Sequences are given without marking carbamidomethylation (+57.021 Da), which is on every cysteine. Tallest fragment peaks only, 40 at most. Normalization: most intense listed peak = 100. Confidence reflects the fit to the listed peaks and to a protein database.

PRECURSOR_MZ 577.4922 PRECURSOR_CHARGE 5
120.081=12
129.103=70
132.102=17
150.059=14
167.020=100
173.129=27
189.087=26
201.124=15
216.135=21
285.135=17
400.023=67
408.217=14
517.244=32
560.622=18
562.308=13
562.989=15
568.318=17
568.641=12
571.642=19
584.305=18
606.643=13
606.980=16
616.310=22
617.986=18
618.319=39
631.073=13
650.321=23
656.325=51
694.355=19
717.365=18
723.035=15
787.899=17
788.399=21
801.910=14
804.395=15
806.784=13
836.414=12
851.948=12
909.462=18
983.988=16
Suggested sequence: DKCLVTSLDTATAGHGRRTQHNVSKM - 90%
Theoretical neutral mass: 2882.4239 Da | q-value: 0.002 | From protein: Kinesin-like protein KIF20B isoform X1 (LOC113499871, A0A7E5W7P1) | Location: 79-104 | Protein's organism: Trichoplusia ni | Neutral mass: 2882.425 Da | Termini: one end was not made by the enzyme
What each peak is:
- y18+++, 656.325
- y17+++ isotope, 618.319
- b4+, 517.244
- b5+, 616.310
- a2+, 216.135
- y15+++, 560.622
- y16+++, 584.305
- b6+, 717.365
- y17+++, 617.986
- y18++, 983.988
- b7+, 804.395
- y20+++, 723.035
- y1+, 150.059

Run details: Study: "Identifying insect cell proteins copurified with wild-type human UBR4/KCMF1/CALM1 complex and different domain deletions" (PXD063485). Derived from Trichoplusia ni. Digestion protease: Asp-N. Run on Orbitrap Exploris 480, fragmented with HCD.